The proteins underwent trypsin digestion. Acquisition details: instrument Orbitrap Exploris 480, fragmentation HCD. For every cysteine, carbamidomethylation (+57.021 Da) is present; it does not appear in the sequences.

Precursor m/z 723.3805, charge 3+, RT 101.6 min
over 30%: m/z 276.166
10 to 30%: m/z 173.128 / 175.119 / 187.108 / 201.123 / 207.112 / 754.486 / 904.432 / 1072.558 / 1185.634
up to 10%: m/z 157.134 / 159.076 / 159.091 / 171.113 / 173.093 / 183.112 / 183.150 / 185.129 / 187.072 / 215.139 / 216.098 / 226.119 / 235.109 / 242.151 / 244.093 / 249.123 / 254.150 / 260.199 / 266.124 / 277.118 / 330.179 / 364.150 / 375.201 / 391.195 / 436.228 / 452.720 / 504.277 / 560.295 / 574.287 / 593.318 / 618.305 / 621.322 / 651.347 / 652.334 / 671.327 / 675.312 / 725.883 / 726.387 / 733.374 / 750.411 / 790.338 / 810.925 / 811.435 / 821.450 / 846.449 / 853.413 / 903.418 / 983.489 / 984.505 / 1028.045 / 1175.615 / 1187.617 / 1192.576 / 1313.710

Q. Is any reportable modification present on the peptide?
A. Yep: deamidation on N18.

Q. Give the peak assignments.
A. y1+ = 175.12 | y2+ = 276.17 | y3+ = 391.20 | y4+ = 504.28 | y5+ = 651.35 | y6+ = 750.41 | y7+ = 821.45 | y10+ = 1072.56 | y11+ = 1185.63 | y11++ = 593.32 | y12+ = 1313.71 | y13++ = 725.88 | y15++ = 810.93 | y16++ = 846.45 | y18++ = 984.51 | b2+ = 201.12 | b9+ = 983.49 | y6-NH3+ = 733.37 | b2-H2O+ = 183.11 | b3-H2O+ = 330.18 | a2+ = 173.13 | int(GI) = 171.11 | int(SF-CO) = 207.11 | int(SF) = 235.11 | int(QL) = 242.15 | int(FE-CO) = 249.12 | int(HQ) = 266.12 | int(FE) = 277.12 | int(SFE) = 364.15 | int(GIHQ) = 436.23 | y13++ isotope = 726.39

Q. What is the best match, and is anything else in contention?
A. LSFEAGIHQLGGHAVFLN[Deamidated]TR
Assignment confidence: 0.99